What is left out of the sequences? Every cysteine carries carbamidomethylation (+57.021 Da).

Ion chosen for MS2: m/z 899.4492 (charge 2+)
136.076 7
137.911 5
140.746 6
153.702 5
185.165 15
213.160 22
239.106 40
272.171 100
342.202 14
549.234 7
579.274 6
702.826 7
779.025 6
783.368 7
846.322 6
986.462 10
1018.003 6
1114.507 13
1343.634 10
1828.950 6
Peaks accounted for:
272.17 → y2+
986.46 → y9+
1114.51 → y11+
1343.63 → y14+
213.16 → b2+
342.20 → b3+
783.37 → y7-NH3+
185.17 → a2+
Match: LVELGTAGAGEVQEGDPR
Probability: 0.90
Competing matches: none found
Modified residues: none
Formula: C75H124N22O29
Calculated mass: 1796.8905 Da
Mass error: -3.7 ppm
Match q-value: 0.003
From protein: Membrane-associated tyrosine- and threonine-specific cdc2-inhibitory kinase (PKMYT1, Q99640)
Organism: Homo sapiens
Observed mass: 1796.884 Da
Order not shown by the fragments: L1-V2, G5-A7, G8-A9, G10-D16, P17-R18

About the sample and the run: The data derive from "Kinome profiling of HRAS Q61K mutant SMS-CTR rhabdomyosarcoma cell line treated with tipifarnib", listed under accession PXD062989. Sample species: Homo sapiens. Experimental condition: strain: SMS-CTR; material: rhabdomyosarcoma cell line; genotype: HRAS Q61K mutant; extract: multiplexed kinase inhibitor bead enrichment. The sample was digested using trypsin. Data were collected with HCD fragmentation on Q Exactive HF.